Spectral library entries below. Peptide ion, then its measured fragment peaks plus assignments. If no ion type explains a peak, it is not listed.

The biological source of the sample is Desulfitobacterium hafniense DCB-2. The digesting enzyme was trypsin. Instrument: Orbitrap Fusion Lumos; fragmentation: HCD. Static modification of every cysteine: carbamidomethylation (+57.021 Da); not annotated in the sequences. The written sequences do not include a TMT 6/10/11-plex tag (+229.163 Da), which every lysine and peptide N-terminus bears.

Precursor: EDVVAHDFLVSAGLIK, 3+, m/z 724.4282
{110.072, 25} [imm(H)]
{120.082, 1} [imm(F)]
{181.110, 3} [internal-AH-CO]
{209.105, 3} [internal-AH]
{216.100, 2} [internal-SAG]
{230.172, 11} [intact tag]
{235.110, 2} [internal-DF-CO]
{253.095, 14} [internal-HD]
{263.105, 2} [internal-DF]
{324.133, 9} [internal-AHD]
{329.185, 2} [internal-SAGL]
{359.216, 2} [b1]
{376.279, 25} [y1]
{400.165, 2} [internal-HDF]
{423.202, 1} [internal-VAHD]
{440.744, 12} [b6^2+]
{474.244, 17} [b2]
{489.253, 2} [b7-H2O^2+]
{489.364, 16} [y2]
{498.258, 100} [b7^2+]
{513.250, 1} [internal-HDFL]
{545.318, 2} [a3]
{571.793, 24} [b8^2+]
{573.313, 20} [b3]
{602.449, 5} [y3]
{628.335, 6} [b9^2+]
{644.388, 3} [a4]
{659.471, 20} [y4]
{672.383, 34} [b4]
{677.870, 1} [b10^2+]
{678.371, 1} [b10^2+ isotope]
{712.380, 2} [b11-H2O^2+]
{712.882, 2} [b11-H2O^2+ isotope]
{715.425, 4} [a5]
{730.509, 11} [y5]
{743.420, 55} [b5]
{799.530, 1} [y6-H2O]
{817.542, 26} [y6]
{880.480, 2} [b6]
{916.610, 12} [y7]
{995.508, 4} [b7]
{1029.695, 3} [y8]
{1142.577, 1} [b8]
{1176.765, 1} [y9]
Confidence: almost certain

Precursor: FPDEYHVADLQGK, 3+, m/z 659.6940
{110.072, 77} [imm(H)]
{136.077, 18} [imm(Y)]
{209.142, 7} [internal-HV-CO]
{213.089, 2} [internal-PD]
{230.172, 27} [intact tag]
{237.137, 4} [internal-HV]
{273.137, 3} [internal-YH-CO]
{286.142, 3} [internal-VAD]
{301.132, 4} [internal-YH]
{342.133, 4} [internal-PDE]
{349.247, 7} [a1]
{376.280, 8} [y1]
{377.243, 24} [b1]
{400.202, 2} [internal-YHV]
{423.203, 4} [internal-HVAD]
{430.176, 3} [internal-EYH]
{433.302, 32} [y2]
{505.198, 2} [internal-PDEY]
{509.750, 21} [b6^2+]
{543.351, 2} [y3-H2O]
{544.335, 8} [y3-NH3]
{559.285, 3} [b7^2+]
{561.362, 21} [y3]
{589.325, 34} [b3]
{594.804, 2} [b8^2+]
{642.258, 3} [internal-PDEYH]
{652.318, 9} [b9^2+]
{674.447, 22} [y4]
{690.373, 11} [a4]
{718.368, 72} [b4]
{772.449, 2} [y5-NH3]
{789.475, 18} [y5]
{842.501, 1} [y6-H2O]
{843.488, 2} [y6-NH3]
{853.438, 33} [a5]
{860.512, 36} [y6]
{863.422, 1} [b5-H2O]
{881.433, 100} [b5]
{959.582, 12} [y7]
{990.498, 3} [a6]
{1018.493, 5} [b6]
{1096.642, 1} [y8]
Confidence: almost certain